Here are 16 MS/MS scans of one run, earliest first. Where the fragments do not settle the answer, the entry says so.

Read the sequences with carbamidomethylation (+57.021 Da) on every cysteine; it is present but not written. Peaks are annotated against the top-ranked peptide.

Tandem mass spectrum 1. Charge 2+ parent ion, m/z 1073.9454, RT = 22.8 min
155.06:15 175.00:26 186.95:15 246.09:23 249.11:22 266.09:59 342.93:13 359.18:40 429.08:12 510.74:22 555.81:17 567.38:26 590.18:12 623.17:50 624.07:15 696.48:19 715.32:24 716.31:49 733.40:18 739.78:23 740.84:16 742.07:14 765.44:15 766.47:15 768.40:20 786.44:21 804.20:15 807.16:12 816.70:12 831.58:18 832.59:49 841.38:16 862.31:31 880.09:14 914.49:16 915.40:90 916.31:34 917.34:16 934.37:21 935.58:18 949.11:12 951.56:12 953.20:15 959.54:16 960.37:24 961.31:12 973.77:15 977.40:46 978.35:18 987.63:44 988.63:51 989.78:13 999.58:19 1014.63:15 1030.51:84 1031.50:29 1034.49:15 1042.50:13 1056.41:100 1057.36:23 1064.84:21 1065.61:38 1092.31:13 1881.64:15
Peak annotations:
y1 175.00
y2 246.09
b2-NH3 249.11
b2 266.09
y3 359.18
b3 429.08
b11^2+ 623.17
b6-H2O 715.32
y6 716.31
b6 733.40
b7 862.31
b17^2+ 951.56
b8-NH3 960.37
b8-NH3 isotope 961.31
b8 977.40
b8 isotope 978.35
y9 999.58
precursor-H2O^2+ 1064.84
y17 1881.64
Sequence: HQYSGCEN[+0.9840]GNPADNQDIAR [very high, 98%]
Modifications: deamidation on N8 | Calculated monoisotopic mass: 2145.8770 Da | Explained intensity: 32% | Bonds covered: 11 of 18 | Order not shown by the fragments: H1-Q2, S4-C6, G9-N10, A12-D13, N14-D16

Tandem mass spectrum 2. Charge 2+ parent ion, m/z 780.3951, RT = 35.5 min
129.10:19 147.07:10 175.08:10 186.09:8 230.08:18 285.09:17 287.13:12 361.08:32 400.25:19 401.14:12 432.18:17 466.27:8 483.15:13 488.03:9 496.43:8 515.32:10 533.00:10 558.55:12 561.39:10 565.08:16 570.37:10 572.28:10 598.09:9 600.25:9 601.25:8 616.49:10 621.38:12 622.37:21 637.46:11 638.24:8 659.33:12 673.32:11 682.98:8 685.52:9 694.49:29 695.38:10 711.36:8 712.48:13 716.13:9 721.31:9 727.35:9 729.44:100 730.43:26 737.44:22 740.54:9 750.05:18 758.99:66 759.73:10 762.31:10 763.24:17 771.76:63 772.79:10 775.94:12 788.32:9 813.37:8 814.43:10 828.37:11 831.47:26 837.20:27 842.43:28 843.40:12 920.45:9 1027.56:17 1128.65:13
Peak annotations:
y1-H2O 129.10
y1 147.07
b2 230.08
b3 361.08
b4 432.18
y6 561.39
y12^2+ 565.08
b6-H2O 572.28
y15^2+ 694.49
y8-H2O 711.36
y8 729.44
y8 isotope 730.43
precursor-H2O^2+ 771.76
b8-H2O 813.37
b8-NH3 814.43
b8 831.47
y9 842.43
y9 isotope 843.40
y11 1027.56
y12 1128.65
Sequence: [+43.0058]-EGMATGKIPAGNATAK [high, 90%]
Modifications: carbamylation on the N-terminus | Calculated monoisotopic mass: 1558.7773 Da | Explained intensity: 46% | Bonds covered: 9 of 15 | Order not shown by the fragments: G6-K7, P9-A10, G11-A15

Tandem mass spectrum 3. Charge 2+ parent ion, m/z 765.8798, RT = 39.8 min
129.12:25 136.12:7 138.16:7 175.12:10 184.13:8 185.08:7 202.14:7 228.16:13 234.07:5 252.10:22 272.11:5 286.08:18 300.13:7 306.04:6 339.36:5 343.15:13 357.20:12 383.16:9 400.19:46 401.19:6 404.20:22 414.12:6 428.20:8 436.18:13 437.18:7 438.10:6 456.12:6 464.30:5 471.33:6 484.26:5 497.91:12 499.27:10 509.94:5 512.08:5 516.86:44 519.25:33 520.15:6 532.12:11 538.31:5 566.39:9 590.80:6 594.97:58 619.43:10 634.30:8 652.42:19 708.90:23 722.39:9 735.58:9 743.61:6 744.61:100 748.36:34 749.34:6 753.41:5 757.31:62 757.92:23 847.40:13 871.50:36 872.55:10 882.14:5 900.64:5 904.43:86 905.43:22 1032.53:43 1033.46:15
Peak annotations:
y1 175.12
b2 228.16
b3 343.15
b4-NH3 or b8-H2O^2+ 383.16
b4 400.19
b4 isotope 401.19
y3 404.20
a5 471.33
b5 499.27
y9^2+ 516.86
y4 519.25
y4 isotope 520.15
y10^2+ 566.39
y11^2+ 594.97
y5 634.30
y12^2+ 652.42
y13^2+ 708.90
y6 748.36
y6 isotope 749.34
precursor-H2O^2+ 757.31
y7 847.40
y8 904.43
y8 isotope 905.43
y9 1032.53
y9 isotope 1033.46
Sequence: [+43.0058]-ALDGVKGVNDDQTR [high, 85%]
Modifications: carbamylation on the N-terminus | Calculated monoisotopic mass: 1529.7434 Da | Explained intensity: 57% | Bonds covered: 12 of 13 | Order not shown by the fragments: Q12-T13

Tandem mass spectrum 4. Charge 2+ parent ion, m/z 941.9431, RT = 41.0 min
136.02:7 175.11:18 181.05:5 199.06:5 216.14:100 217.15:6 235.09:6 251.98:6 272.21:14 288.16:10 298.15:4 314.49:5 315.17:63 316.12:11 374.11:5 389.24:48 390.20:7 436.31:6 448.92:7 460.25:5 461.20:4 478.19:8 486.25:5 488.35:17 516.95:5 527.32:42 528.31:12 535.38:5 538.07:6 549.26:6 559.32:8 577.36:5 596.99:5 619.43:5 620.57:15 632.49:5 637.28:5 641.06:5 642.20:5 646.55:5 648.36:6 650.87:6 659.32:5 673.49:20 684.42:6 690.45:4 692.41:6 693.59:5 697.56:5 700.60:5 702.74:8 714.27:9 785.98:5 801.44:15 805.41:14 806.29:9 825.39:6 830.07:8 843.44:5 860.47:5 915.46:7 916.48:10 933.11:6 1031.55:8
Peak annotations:
Imm-Y 136.02
y1 175.11
b2-NH3 199.06
b2 216.14
y2 288.16
b3-NH3 298.15
b3 315.17
y3 389.24
y3 isotope 390.20
b4-H2O 460.25
b4 478.19
y4 488.35
y5 559.32
b6-H2O 648.36
y6 673.49
y7 801.44
y8 916.48
y9 1031.55
Sequence: SQVYSTADDN[+0.9840]QNAVTIR [high, 95%]
Modifications: deamidation on N10 | Calculated monoisotopic mass: 1881.8704 Da | Explained intensity: 52% | Bonds covered: 12 of 16 | Order not shown by the fragments: S1-Q2, S5-D8

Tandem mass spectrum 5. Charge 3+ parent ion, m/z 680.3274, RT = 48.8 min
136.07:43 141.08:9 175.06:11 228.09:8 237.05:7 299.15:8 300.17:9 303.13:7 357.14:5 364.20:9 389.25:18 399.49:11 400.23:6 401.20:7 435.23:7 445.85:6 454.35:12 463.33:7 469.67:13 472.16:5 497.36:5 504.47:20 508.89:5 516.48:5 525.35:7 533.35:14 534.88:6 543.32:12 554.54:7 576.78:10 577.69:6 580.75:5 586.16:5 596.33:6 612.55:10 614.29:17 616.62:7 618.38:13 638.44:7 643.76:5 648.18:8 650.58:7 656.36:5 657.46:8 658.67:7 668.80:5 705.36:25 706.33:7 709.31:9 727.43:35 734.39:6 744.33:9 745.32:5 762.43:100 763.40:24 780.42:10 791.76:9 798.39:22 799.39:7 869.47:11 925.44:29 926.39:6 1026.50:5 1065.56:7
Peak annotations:
Imm-Y 136.07
a2 141.08
y1 175.06
a3 228.09
b8^2+ 364.20
y3 389.25
b10^2+ 435.23
y8^2+ 463.33
b11-H2O^2+ 469.67
b5 472.16
b6-H2O 525.35
y10-H2O^2+ 533.35
b6 543.32
y11-H2O^2+ 576.78
b7-H2O 596.33
y12-H2O^2+ 612.55
b7 614.29
y5 618.38
y6 705.36
y6 isotope 706.33
b8-H2O 709.31
b8 727.43
y7-H2O 744.33
y7 762.43
y7 isotope 763.40
b9-H2O 780.42
b9 798.39
b9 isotope 799.39
b10 869.47
y8 925.44
y8 isotope 926.39
y9 1026.50
y10-H2O 1065.56
Sequence: APSDTAALAASGTYGSNN[+0.9840]TIR [high, 95%]; or APSDTAALAASGTYGSN[+0.9840]NTIR [very low, 5%]
The doubt is over which residue is modified.
Modifications: deamidation on N18 | Calculated monoisotopic mass: 2037.9603 Da | Explained intensity: 70% | Bonds covered: 13 of 20 | Order not shown by the fragments: A1-T5, S11-G12, N17-N18, T19-I20

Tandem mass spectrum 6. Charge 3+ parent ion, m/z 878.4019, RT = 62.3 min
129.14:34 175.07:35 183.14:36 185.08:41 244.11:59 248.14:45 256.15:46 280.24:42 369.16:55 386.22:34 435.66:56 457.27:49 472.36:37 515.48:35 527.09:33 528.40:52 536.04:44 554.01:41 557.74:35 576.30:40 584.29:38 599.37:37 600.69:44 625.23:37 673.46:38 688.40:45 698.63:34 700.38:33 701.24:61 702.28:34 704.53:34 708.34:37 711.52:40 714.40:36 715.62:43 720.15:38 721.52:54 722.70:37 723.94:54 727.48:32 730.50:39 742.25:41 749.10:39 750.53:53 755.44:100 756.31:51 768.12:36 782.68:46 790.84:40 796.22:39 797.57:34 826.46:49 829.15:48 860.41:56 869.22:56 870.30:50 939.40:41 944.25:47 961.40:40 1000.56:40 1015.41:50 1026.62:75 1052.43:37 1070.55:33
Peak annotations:
y2 248.14
b13^2+ 720.15
y6 721.52
b6 742.25
b9 1070.55
Sequence: DNHDM[+15.9949]LQVTPISAEDGGDTMQITK as its M+1 isotope [low, 40%]; or DNHDM[+15.9949]IQVTPISAEDGGDTMQITK as its M+1 isotope [low, 40%]
Mass alone cannot separate the I and L versions.

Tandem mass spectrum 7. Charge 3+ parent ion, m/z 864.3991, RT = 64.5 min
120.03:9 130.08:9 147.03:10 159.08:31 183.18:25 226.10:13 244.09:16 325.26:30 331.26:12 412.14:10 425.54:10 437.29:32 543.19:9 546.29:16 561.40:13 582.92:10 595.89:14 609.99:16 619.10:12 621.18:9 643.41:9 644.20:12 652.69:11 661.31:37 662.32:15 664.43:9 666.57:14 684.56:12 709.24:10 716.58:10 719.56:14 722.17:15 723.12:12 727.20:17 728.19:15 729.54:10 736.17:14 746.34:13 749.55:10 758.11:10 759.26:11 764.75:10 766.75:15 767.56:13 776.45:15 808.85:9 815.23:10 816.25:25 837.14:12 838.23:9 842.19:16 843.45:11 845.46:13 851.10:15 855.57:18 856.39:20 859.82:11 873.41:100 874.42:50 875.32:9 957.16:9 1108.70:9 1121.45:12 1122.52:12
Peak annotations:
Imm-F 120.03
y1-NH3 130.08
y1 147.03
Imm-W 159.08
y2-H2O 244.09
y6^2+ 331.26
y8^2+ 437.29
b7-H2O 543.19
y5 546.29
b11^2+ or b7 561.40
b12^2+ 609.99
y6-H2O 643.41
y6 661.31
y6 isotope 662.32
b13^2+ 666.57
y13^2+ 736.17
b15^2+ 766.75
y7 776.45
b9 845.46
b16-H2O^2+ 851.10
y8-NH3 856.39
b16^2+ 859.82
y8 873.41
y8 isotope 874.42
b18-H2O^2+ 957.16
y19^2+ 1108.70
b11 1121.45
Sequence: GGSSSGQQRFEPLNSWPDN[+0.9840]GNLDK [high, 95%]
Modifications: deamidation on N19 | Calculated monoisotopic mass: 2590.1684 Da | Explained intensity: 53% | Bonds covered: 11 of 23 | Order not shown by the fragments: G1-S5, G6-R9, F10-E11, N14-S15, G20-D23

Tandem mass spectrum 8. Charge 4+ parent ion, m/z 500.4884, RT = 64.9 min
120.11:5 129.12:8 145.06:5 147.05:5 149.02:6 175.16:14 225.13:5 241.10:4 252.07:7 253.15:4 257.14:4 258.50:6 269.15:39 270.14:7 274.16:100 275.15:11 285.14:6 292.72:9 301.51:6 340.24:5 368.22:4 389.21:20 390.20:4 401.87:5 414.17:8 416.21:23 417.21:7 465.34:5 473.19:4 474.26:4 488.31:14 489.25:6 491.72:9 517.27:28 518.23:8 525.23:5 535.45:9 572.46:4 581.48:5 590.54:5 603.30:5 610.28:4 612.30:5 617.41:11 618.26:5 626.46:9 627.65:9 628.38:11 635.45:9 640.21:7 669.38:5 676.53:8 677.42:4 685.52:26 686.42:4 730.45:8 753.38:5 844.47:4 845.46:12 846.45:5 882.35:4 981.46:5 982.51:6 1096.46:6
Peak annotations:
Imm-F 120.11
y1 175.16
a2 241.10
y2-NH3 257.14
b2 269.15
y2 274.16
y3 389.21
y3 isotope 390.20
b3 416.21
b3 isotope 417.21
y4 488.31
y8^2+ 491.72
b4 517.27
b4 isotope 518.23
y9^2+ 535.45
b5-H2O 612.30
y5 617.41
y5 isotope 618.26
b11-H2O^2+ 626.46
y11^2+ 627.65
b11^2+ 635.45
y12^2+ 685.52
y6 730.45
y7 845.46
y7 isotope 846.45
y8 982.51
Sequence: MHFTIN[+0.9840]GQSHDIEVDVR [high, 95%]
Modifications: deamidation on N6 | Calculated monoisotopic mass: 1997.9265 Da | Explained intensity: 65% | Bonds covered: 14 of 16 | Order not shown by the fragments: M1-H2, G7-Q8

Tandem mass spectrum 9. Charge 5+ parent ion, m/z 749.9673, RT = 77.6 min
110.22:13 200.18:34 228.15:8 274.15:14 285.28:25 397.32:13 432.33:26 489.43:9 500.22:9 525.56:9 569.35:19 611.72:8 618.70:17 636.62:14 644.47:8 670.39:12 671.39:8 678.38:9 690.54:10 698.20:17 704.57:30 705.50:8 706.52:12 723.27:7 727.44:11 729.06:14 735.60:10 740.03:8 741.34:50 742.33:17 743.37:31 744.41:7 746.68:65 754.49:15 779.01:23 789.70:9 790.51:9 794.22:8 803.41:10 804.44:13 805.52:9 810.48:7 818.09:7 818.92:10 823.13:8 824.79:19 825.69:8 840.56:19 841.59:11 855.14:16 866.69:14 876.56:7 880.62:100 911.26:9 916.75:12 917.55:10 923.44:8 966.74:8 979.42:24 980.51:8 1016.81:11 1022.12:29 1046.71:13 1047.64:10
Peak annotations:
Imm-H 110.22
a2 200.18
b2 228.15
y5^2+ 285.28
y4 432.33
y5 569.35
y18^3+ 698.20
b12^2+ 706.52
y12^2+ 723.27
y19^3+ 741.34
y7 810.48
y15^2+ 866.69
y16^2+ 923.44
y17^2+ 966.74
b25^3+ or y9-NH3 979.42
b26^3+ 1022.12
y18^2+ 1046.71
Sequence: NLTEDRPTFVTHLECSLTGERYEADQLHGLSR as its M+1 isotope [very high, 98%]
Modifications: only the fixed ones | Calculated monoisotopic mass: 3743.7962 Da | Explained intensity: 31% | Bonds covered: 12 of 31 | Order not shown by the fragments: N1-L2, T3-H12, T18-E20, R21-D25, G29-R32

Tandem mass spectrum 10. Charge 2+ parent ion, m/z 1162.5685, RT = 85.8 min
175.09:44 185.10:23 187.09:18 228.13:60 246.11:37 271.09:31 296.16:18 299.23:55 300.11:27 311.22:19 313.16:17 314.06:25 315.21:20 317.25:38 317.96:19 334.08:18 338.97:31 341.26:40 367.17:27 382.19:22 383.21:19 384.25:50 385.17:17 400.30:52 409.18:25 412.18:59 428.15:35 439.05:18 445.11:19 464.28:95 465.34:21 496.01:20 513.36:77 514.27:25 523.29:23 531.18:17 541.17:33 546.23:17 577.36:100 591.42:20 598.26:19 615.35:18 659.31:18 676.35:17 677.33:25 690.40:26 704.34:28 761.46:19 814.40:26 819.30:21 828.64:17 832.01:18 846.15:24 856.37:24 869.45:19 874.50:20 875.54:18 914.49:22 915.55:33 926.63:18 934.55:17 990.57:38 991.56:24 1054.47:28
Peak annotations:
y1 175.09
b3 228.13
y2 246.11
y3-H2O 299.23
a4 313.16
y3 317.25
b4 341.26
a5 384.25
b5 412.18
y4 464.28
y4 isotope 465.34
b6-H2O 523.29
b6 541.17
y5 577.36
a7 676.35
y6 690.40
b7 704.34
b8 761.46
y7 819.30
b9-H2O 856.37
b9 874.50
y9 990.57
y9 isotope 991.56
Sequence: GGILAEYGLSDEQGNEIIM[+15.9949]AAR as its M+1 isotope [very high, 99%]
Modifications: oxidation on M19 | Calculated monoisotopic mass: 2322.1162 Da | Explained intensity: 48% | Bonds covered: 15 of 21 | Order not shown by the fragments: G1-I3, S10-Q13, G14-N15

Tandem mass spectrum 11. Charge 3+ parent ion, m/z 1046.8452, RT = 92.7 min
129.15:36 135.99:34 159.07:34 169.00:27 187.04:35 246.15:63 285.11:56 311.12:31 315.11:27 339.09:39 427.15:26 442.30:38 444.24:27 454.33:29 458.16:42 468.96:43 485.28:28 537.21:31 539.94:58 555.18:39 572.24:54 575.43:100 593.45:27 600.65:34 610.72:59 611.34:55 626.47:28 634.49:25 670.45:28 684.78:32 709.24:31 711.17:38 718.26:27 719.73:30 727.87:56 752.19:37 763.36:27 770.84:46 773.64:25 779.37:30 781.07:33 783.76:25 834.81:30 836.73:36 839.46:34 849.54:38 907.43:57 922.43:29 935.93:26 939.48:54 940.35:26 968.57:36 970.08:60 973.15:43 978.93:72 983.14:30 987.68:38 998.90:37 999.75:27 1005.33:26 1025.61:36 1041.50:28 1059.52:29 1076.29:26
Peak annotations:
a2 129.15
Imm-Y 135.99
y2 246.15
b3 285.11
b5 427.15
y8^2+ 454.33
y4 458.16
b7-H2O 537.21
b7 or y10^2+ 555.18
y5 572.24
b14^2+ 626.47
y14^2+ 779.37
y15^2+ 836.73
y8 907.43
y18^2+ 987.68
y9-NH3 1005.33
Sequence: VGQAAGANGVLLLSDVDGLYDSN[+0.9840]PHTNPDAR as its M+1 isotope [low, 55%]; or VGQAAGAN[+0.9840]GVLLLSDVDGLYDSNPHTNPDAR as its M+1 isotope [very low, 30%]

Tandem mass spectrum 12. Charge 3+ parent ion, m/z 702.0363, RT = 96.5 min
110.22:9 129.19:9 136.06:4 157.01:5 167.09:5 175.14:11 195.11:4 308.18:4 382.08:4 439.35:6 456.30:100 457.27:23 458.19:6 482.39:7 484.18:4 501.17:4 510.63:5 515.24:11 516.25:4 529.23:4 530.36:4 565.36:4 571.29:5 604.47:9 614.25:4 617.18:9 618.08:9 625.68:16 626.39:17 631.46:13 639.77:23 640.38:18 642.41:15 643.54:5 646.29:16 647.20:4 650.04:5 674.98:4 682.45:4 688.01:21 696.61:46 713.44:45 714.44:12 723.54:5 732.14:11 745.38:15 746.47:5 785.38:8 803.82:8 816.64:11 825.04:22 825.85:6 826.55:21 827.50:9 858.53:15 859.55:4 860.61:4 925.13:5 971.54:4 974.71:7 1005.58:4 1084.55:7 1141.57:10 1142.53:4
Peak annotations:
Imm-H 110.22
a1 129.19
y1 175.14
y4-NH3 439.35
y4 456.30
y4 isotope 457.27
y9^2+ 482.39
y16^3+ 617.18
b10^2+ 639.77
y6 642.41
y6 isotope 643.54
b11^2+ 696.61
y7 713.44
y7 isotope 714.44
b12^2+ 732.14
b6 785.38
b14^2+ 825.04
y8 826.55
y8 isotope 827.50
y16^2+ 925.13
b7 971.54
y17^2+ 974.71
b8 1084.55
b9 1141.57
b9 isotope 1142.53
Sequence: [+43.0058]-IVEERDWLGHLAADPAIR [high, 85%]
Modifications: carbamylation on the N-terminus | Calculated monoisotopic mass: 2103.0861 Da | Explained intensity: 59% | Bonds covered: 11 of 17 | Order not shown by the fragments: E3-D6, A13-D14, P15-I17

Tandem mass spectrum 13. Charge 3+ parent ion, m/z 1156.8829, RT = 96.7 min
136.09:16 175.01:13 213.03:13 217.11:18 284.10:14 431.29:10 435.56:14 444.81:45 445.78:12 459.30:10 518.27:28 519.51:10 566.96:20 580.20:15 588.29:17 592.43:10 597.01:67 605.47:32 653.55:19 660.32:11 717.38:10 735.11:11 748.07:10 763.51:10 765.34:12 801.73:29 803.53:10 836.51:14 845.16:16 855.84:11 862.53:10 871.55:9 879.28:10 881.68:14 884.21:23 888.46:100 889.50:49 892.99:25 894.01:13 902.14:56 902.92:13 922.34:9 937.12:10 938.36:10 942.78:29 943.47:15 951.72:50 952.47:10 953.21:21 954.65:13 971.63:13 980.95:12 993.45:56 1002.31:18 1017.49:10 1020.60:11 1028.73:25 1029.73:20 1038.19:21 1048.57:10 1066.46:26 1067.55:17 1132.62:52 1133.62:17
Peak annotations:
Imm-Y 136.09
y1 175.01
y3 431.29
y7^2+ 444.81
y9^2+ 566.96
y5-NH3 588.29
y5 605.47
b6 765.34
b15^2+ 845.16
y7 888.46
y7 isotope 889.50
b16^2+ 902.14
b17^2+ 951.72
b18-H2O^2+ or b18-NH3^2+ 993.45
b18^2+ 1002.31
y8-H2O 1017.49
b19-H2O^2+ 1028.73
b9-H2O 1048.57
b9 1066.46
b9 isotope 1067.55
y9 1132.62
y9 isotope 1133.62
Sequence: EIHRNDSTIGSIYDSNVTAFDPFPWSSQQR as its M+1 isotope [high, 85%]
Modifications: none | Calculated monoisotopic mass: 3466.6178 Da | Explained intensity: 50% | Bonds covered: 11 of 29 | Order not shown by the fragments: E1-D6, S7-I9, G10-S15, A19-D21, P22-F23, P24-W25

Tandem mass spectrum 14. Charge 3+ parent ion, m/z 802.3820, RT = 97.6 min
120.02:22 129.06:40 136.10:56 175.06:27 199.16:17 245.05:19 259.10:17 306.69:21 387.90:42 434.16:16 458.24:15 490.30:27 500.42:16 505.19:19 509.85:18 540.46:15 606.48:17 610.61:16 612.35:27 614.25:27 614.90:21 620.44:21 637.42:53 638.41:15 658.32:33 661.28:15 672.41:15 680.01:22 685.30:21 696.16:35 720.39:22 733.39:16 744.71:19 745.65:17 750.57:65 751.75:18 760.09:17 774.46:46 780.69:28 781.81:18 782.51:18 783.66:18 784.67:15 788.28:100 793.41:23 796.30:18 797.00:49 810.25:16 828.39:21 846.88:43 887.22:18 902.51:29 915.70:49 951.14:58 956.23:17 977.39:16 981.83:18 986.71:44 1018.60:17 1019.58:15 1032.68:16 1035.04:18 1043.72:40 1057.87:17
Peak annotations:
Imm-F 120.02
a1 129.06
Imm-Y 136.10
y1 175.06
y6^2+ 387.90
b3 434.16
y4 490.30
b4 505.19
y8^2+ 509.85
y5-NH3 620.44
y5 637.42
y5 isotope 638.41
y17^3+ 658.32
b12-H2O^2+ or a6 685.30
y19^3+ 750.57
b13^2+ 760.09
y6 774.46
b7 828.39
y14^2+ 846.88
y15^2+ 915.70
y16^2+ 951.14
y17^2+ 986.71
y8 1018.60
y18^2+ 1043.72
Sequence: [+43.0058]-LYNAAHDQGMKDMLHFMIAR [moderate, 70%]

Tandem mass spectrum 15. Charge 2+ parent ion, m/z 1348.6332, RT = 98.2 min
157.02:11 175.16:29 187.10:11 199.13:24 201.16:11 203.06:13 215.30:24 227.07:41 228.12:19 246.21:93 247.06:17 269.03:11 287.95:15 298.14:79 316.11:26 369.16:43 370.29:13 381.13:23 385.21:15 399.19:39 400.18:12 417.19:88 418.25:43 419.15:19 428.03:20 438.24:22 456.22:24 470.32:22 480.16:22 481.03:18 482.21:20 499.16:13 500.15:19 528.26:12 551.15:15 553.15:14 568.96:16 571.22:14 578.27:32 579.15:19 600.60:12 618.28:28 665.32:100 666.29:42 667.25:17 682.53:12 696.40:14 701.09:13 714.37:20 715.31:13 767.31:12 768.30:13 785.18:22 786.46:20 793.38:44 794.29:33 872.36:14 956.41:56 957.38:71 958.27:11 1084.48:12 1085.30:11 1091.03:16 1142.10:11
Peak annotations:
y1 175.16
b2 203.06
y2 246.21
b3-H2O 298.14
b3 316.11
b4-H2O 399.19
b4-H2O isotope 400.18
b4 417.19
y4 418.25
y5 578.27
y6 665.32
y6 isotope 666.29
b7-H2O 696.40
b7 714.37
b8-H2O 767.31
y7 793.38
b9 872.36
y8 956.41
y9 1084.48
Sequence: SDITPEAASILDNAITQYQSCGN[+0.9840]AR [very high, 98%]
Modifications: deamidation on N23 | Calculated monoisotopic mass: 2695.2395 Da | Explained intensity: 47% | Bonds covered: 13 of 24 | Order not shown by the fragments: S1-D2, P5-A7, A8-S9, I10-T16, G22-N23

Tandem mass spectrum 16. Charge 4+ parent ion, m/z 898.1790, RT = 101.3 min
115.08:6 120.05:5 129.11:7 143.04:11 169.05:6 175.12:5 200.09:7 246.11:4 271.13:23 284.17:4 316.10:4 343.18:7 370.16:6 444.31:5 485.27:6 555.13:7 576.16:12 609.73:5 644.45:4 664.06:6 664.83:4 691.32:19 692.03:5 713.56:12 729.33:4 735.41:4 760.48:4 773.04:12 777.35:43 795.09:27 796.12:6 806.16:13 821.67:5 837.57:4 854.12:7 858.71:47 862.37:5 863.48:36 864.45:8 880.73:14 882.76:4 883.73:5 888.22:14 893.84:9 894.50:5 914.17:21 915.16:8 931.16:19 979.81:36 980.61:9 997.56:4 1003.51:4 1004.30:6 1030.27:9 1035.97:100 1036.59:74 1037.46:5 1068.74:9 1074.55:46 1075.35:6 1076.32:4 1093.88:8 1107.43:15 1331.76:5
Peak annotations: none made
Sequence: none found

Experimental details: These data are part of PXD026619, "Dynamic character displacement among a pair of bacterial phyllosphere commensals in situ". Organisms in this study: Rhizobium sp. Leaf68 and Sphingomonas sp. Leaf257. The digestion used trypsin. Spectra from Orbitrap Fusion, fragmentation method HCD. Fragment masses are of low resolution, good to about 0.5 m/z.